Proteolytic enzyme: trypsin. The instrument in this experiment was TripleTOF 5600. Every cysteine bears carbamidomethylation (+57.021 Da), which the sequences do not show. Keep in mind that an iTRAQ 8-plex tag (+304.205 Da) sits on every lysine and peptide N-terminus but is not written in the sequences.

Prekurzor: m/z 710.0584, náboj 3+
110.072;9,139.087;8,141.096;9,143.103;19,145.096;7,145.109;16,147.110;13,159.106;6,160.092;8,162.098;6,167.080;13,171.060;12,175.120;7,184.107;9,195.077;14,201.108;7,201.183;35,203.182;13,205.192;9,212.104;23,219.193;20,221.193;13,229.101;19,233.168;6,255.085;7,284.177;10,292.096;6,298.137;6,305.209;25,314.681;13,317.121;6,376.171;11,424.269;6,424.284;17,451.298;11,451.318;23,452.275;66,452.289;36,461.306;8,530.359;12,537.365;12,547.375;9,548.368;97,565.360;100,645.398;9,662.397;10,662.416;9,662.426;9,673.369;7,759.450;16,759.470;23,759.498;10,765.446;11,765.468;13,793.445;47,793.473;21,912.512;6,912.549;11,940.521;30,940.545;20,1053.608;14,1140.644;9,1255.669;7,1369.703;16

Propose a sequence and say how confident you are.
FLPMFLSDNPNPK 0.99

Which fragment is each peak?
184.107 (internal-NP-CO), 212.104 (internal-NP), 229.101 (internal-PM), 305.209 (whole tag), 424.284 (a1), 451.318 (y1), 452.275 (b1), 530.359 (y2-H2O), 537.365 (a2), 548.368 (y2), 565.360 (b2), 645.398 (y3-NH3), 662.416 (b3), 759.470 (y4), 793.445 (b4), 940.521 (b5), 1053.608 (b6), 1140.644 (b7), 1255.669 (b8), 1369.703 (b9)

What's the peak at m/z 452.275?
Ion: b1. m/z: 452.275. Corresponds to the first residue (F), charge 1+.

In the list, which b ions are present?
b1, b2, b3, b4, b5, b6, b7, b8 and b9.